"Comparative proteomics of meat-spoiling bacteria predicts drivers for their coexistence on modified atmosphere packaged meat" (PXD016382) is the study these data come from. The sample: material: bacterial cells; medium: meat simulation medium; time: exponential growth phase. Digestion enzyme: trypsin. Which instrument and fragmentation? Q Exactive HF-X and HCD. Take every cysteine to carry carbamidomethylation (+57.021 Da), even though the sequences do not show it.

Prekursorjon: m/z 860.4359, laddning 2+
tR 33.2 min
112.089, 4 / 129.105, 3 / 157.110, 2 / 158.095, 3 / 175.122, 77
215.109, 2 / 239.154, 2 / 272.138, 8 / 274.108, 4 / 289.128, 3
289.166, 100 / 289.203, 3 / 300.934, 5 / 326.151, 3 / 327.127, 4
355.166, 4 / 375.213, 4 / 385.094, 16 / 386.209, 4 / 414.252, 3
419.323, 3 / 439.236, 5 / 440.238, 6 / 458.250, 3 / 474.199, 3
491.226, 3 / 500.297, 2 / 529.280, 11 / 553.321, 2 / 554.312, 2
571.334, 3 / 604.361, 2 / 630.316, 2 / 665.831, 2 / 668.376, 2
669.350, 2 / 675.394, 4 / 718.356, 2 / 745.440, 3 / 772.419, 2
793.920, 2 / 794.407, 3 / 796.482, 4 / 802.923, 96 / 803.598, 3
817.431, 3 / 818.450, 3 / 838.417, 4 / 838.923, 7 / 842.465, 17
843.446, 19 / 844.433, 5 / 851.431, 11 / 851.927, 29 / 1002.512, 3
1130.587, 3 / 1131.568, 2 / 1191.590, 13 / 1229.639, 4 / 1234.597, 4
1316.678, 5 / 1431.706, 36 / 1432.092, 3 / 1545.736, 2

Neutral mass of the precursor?
1718.857 Da [(m/z − 1.00728) × 2].

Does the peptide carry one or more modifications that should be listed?
None to report.

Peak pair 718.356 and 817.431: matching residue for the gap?
The peaks are 99.075 apart, matching valine (V) with residue mass 99.068.

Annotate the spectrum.
175.122  y1
289.166  y2
491.226  y4
718.356  y6
817.431  y7
1191.590  y10
802.923  y14^2
274.108  b3
529.280  b5
1002.512  b9
1130.587  b10
1229.639  b11
1316.678  b12
1431.706  b13
1545.736  b14
157.110  y1-H2O
158.095  y1-NH3
272.138  y2-NH3
474.199  y4-NH3
665.831  y11-NH3^2
793.920  y14-H2O^2
794.407  y14-NH3^2
355.166  b4-H2O
851.431  p-H2O^2
851.927  p-NH3^2
414.252  GTVR internal
112.089  imm(R-NH3)

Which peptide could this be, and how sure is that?
DGTVRPNYVQVSDNR
Confidence: confident, 99%
Alternatives: none in contention

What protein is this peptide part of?
WxL domain-containing protein (CKN69_03075, A0A2R8A4H6, Carnobacterium divergens), residues 110 to 124.

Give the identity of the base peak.
The signal at m/z 289.166 corresponds to y2, namely the last 2 residues (NR), charge 1+.